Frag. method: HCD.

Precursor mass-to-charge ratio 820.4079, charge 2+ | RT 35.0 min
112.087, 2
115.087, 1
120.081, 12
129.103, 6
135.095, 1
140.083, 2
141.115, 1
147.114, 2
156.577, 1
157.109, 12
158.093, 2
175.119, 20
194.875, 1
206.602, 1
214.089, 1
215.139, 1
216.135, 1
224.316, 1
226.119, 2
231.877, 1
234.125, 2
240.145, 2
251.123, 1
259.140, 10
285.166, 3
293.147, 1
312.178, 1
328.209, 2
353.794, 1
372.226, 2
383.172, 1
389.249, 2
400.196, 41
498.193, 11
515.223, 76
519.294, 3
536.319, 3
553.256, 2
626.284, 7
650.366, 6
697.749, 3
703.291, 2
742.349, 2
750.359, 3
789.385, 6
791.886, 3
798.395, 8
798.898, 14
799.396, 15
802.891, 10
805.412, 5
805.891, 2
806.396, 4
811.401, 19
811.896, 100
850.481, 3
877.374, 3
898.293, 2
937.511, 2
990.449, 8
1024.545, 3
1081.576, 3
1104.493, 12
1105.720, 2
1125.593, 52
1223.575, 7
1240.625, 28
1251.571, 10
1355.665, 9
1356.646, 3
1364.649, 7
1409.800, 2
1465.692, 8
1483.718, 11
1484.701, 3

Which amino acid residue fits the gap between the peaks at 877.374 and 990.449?
Between the peaks lies a gap of 113.075, matching leucine or isoleucine (L/I), for which the residue mass is 113.084.

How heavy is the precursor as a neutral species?
It comes to 1638.801 Da, via (m/z − 1.00728) × 2.

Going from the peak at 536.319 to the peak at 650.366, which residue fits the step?
Peak-to-peak difference 114.047; matches asparagine (N), residue mass 114.043.

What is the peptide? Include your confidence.
RQDDTSSSINFLTR
Reliability: 99%
Competing matches: none in contention

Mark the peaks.
immonium R-17	112.09
immonium F	120.08
y1-18	157.11
y1-17	158.09
y1	175.12
int(LT)	215.14
y2-17	259.14
b2	285.17
y3-17	372.23
b3-17	383.17
y3	389.25
b3	400.20
b4-17	498.19
b4	515.22
y4-17	519.29
y4	536.32
b11^2+	626.28
y5	650.37
b6	703.29
y13^2+	742.35
prec-18^2+	811.40
prec-17^2+	811.90
y7	850.48
b8	877.37
y8	937.51
b9	990.45
y9	1024.55
b10	1104.49
y10	1125.59
y11-17	1223.58
y11	1240.63
b11	1251.57
y12	1355.67
b12	1364.65
b13	1465.69
y13	1483.72

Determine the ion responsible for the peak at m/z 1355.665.
The peak at m/z 1355.665 is assigned to y12, which represents the last 12 residues (DDTSSSINFLTR), charge 1+.